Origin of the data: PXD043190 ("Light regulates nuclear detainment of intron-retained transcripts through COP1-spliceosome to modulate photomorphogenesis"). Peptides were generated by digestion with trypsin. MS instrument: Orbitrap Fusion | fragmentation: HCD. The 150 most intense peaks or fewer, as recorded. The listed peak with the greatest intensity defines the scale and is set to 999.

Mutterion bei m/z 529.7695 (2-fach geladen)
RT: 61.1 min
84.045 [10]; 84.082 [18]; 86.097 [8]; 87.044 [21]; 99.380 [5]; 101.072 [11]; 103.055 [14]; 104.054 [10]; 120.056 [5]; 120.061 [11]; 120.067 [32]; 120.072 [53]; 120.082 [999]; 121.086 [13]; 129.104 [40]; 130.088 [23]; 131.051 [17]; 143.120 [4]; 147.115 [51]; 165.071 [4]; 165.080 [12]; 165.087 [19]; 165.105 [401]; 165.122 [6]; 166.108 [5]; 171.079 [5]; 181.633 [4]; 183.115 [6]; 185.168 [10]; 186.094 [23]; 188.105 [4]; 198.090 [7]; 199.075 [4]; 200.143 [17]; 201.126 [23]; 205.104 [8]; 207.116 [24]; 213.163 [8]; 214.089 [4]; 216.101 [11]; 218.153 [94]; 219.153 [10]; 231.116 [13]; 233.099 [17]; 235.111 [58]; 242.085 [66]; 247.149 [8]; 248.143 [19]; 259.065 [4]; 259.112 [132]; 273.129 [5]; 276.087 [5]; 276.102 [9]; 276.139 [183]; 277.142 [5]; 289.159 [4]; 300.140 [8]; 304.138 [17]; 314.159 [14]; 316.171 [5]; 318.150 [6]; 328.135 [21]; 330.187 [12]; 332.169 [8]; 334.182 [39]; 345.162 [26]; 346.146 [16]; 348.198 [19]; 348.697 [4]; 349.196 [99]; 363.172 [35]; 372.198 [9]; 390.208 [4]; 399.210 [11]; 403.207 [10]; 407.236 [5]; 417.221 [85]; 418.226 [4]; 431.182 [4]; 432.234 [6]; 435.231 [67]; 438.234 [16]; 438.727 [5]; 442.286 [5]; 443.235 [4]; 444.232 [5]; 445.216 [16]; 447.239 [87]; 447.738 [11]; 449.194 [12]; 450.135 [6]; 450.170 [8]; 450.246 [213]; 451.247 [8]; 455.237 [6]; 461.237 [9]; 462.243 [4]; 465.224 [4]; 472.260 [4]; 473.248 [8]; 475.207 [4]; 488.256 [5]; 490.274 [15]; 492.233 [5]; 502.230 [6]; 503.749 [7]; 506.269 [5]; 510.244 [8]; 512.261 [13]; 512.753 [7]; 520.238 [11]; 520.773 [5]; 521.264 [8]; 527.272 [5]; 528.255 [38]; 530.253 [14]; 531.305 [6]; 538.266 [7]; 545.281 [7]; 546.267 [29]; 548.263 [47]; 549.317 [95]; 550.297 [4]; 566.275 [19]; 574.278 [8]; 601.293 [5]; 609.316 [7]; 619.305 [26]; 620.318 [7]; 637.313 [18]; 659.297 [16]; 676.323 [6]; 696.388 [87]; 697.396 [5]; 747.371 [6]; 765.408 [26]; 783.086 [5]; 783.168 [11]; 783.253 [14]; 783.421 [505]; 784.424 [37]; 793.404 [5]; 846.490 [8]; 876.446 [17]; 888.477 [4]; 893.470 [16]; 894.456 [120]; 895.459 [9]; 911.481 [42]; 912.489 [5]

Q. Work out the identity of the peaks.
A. 147.115 y1 +K; 218.153 y2 +A; 349.196 y3 +M; 450.246 y4 +T; 549.317 y5 +V; 696.388 y6 +F; 783.421 y7 +S; 911.481 y8 +Q; 276.139 b2 +FQ; 363.172 b3 +S; 510.244 b4 +F; 609.316 b5 +V; 129.104 y1-H2O; 130.088 y1-NH3; 200.143 y2-H2O; 201.126 y2-NH3; 332.169 y3-NH3; 432.234 y4-H2O; 765.408 y7-H2O; 893.470 y8-H2O; 894.456 y8-NH3; 447.239 y8-H2O 2+; 259.112 b2-NH3; 345.162 b3-H2O; 346.146 b3-NH3; 492.233 b4-H2O; 248.143 a2; 520.773 p-H2O 2+; 521.264 p-NH3 2+; 188.105 internal QS-CO; 198.090 internal QS-H2O; 205.104 internal TM-CO; 207.116 internal SF-CO; 216.101 internal QS; 219.153 internal FV-CO; 233.099 internal TM; 235.111 internal SF; 247.149 internal FV; 304.138 internal TMA; 316.171 internal SFV-H2O; 330.187 internal FVT-H2O; 334.182 internal SFV; 348.198 internal FVT; 403.207 internal VTMA; 435.231 internal SFVT; 462.243 internal QSFV; 84.045 imm. Q-NH3; 84.082 imm. K-NH3; 101.072 imm. Q; 104.054 imm. M; 120.082 imm. F; 121.086 imm. F isotope; 277.142 b2 isotope; 447.738 y8-H2O 2+ isotope; 451.247 y4 isotope; 697.396 y6 isotope; 784.424 y7 isotope; 895.459 y8-NH3 isotope; 912.489 y8 isotope

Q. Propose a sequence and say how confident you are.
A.
#1 FQSFVTMAK (99%)

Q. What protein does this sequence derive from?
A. MATH domain-containing protein (At1g58270, A0A654EPE4), residues 101 to 109; it is shared, with other genes numbering 1.